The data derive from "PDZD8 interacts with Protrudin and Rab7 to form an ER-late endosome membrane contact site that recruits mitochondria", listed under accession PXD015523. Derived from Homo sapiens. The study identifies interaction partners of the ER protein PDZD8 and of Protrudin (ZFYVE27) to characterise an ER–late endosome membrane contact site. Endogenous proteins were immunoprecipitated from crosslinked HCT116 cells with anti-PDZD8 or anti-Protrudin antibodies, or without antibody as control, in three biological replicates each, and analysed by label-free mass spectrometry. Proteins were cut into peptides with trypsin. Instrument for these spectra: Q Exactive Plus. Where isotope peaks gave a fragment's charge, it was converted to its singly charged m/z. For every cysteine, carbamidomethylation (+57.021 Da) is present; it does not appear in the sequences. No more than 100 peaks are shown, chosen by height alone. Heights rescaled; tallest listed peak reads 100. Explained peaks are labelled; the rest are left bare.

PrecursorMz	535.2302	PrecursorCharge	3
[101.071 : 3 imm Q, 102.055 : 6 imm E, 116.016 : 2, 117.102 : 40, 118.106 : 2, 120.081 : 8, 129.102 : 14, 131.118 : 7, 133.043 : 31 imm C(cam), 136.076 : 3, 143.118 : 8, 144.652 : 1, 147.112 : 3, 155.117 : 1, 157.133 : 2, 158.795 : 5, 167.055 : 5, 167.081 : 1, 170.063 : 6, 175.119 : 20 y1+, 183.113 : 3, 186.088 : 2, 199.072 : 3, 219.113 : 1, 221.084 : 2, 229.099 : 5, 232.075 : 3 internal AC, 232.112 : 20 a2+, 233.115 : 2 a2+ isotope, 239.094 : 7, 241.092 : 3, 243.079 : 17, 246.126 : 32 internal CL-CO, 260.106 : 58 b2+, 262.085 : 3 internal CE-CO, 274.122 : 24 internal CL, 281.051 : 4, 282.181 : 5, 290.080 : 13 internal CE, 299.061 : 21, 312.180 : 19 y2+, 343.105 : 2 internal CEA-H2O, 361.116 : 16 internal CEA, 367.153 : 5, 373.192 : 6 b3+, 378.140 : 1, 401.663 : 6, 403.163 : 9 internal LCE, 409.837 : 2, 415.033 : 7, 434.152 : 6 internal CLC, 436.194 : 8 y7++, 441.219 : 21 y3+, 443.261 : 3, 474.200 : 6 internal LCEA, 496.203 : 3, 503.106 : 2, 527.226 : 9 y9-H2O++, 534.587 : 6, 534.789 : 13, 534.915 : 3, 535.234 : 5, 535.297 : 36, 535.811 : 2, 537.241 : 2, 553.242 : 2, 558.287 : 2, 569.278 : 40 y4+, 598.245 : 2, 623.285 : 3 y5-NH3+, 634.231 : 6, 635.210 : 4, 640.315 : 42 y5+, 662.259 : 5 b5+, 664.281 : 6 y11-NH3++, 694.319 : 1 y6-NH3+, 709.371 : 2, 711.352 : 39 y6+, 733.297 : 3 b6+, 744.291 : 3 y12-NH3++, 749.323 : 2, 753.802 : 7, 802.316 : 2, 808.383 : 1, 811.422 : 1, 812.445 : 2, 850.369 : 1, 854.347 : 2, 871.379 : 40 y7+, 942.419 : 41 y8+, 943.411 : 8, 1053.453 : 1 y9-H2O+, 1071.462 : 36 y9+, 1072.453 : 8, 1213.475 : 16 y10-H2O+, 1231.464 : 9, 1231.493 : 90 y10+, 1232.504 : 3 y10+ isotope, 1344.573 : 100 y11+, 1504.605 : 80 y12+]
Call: VCLCEACAAQEHR
Confidence: very high
PTMs: only the fixed ones
Formula: C62H102N22O22S3
Monoisotopic mass: 1602.6701 Da
Precursor error: -0.8 ppm
Matched intensity: 72%
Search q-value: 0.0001
Precursor neutral mass: 1602.669 Da
Residues whose order the peaks leave open: none